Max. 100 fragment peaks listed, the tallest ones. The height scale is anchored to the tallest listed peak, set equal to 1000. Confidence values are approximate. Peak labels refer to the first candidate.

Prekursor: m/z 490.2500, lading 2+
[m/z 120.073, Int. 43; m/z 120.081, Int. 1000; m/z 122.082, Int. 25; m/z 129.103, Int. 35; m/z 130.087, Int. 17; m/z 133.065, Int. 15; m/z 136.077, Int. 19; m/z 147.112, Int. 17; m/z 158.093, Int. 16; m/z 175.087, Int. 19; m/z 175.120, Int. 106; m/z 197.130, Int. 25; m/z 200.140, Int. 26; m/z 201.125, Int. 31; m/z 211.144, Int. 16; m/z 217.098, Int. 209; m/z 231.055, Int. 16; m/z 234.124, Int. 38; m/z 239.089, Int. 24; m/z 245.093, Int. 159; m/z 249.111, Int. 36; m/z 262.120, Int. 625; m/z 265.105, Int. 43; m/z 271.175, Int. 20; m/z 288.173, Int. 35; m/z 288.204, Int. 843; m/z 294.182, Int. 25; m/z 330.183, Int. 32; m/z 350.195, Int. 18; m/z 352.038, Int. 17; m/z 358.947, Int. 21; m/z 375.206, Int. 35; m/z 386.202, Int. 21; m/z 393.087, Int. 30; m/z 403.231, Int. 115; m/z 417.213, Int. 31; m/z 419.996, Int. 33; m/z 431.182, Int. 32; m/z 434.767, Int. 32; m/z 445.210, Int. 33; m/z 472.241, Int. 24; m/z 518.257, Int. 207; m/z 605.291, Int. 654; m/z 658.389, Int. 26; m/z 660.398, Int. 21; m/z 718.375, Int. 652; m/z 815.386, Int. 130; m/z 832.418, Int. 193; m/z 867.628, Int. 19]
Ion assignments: 120.08 imm F | 158.09 y1-NH3 | 175.12 y1 | 201.13 int(LS) | 234.12 a2 | 245.09 b2-NH3 | 262.12 b2 | 271.18 y2-NH3 | 288.20 y2 | 375.21 b3 | 386.20 y3-NH3 | 403.23 y3 | 431.18 int(LSDD) | 445.21 b4-NH3 | 518.26 y4 | 605.29 y5 | 718.38 y6 | 815.39 y7-NH3 | 832.42 y7
Peptide matches:
1. FNLSDDIR: 99%
Modifications: none
Theoretical neutral mass: 978.4771 Da
Intensity explained: 84%
Neutral mass: 978.485 Da

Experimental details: Species sampled: Homo sapiens. These are HCD spectra.